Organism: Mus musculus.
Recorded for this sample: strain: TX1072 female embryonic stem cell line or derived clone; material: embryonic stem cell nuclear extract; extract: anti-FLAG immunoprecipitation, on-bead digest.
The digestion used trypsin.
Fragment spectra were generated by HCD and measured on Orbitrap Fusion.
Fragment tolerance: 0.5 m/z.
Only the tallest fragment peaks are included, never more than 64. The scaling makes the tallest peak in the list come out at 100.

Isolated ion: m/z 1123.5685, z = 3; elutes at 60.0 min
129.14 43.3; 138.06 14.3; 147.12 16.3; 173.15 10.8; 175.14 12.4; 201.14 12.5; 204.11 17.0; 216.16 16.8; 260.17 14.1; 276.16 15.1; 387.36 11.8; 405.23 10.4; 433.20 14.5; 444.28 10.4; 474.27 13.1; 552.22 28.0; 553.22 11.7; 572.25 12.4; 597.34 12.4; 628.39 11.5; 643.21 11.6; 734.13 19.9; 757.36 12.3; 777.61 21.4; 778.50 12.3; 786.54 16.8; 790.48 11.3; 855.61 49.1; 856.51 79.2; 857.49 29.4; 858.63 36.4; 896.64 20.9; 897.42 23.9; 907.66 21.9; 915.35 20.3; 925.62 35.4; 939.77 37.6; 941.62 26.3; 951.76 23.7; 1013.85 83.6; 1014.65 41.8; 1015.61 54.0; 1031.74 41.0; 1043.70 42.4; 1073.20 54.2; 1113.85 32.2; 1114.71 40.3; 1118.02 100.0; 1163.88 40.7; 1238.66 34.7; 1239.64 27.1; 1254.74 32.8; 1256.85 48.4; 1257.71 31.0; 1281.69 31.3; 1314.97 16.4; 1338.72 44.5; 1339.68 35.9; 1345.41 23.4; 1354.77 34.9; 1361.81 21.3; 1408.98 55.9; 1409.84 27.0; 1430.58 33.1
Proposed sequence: FKFEPHQESGWLGDGVSKGPAASVPLQEELK picked at isotope +1
Reliability: leaning, 80%
Lower-ranked matches: FKFEPHQ[+0.9840]ESGWLGDGVSKGPAASVPLQEELK (doubtful, 5%)
Source protein: Microtubule cross-linking factor 1 (Mtcl1, Q3UHU5)
Neutral mass: 3367.684 Da (M+1 peak)
Peak labels for the first candidate: [(129.14, "y1-H2O"), (147.12, "y1"), (260.17, "y2"), (276.16, "b2"), (405.23, "b3-H2O"), (552.22, "b4"), (553.22, "b4 13C"), (628.39, "y5-H2O or y19+++"), (734.13, "y14++"), (777.61, "y15++"), (786.54, "b6"), (855.61, "y17++"), (856.51, "y7"), (857.49, "y7 13C"), (858.63, "b15++"), (897.42, "b7-NH3"), (939.77, "y27+++"), (941.62, "y19++"), (951.76, "b17++"), (1015.61, "b18++"), (1031.74, "y29+++"), (1163.88, "b22++"), (1256.85, "b24++"), (1281.69, "y12"), (1338.72, "y13"), (1339.68, "y13 13C"), (1361.81, "b26++"), (1408.98, "y27++")]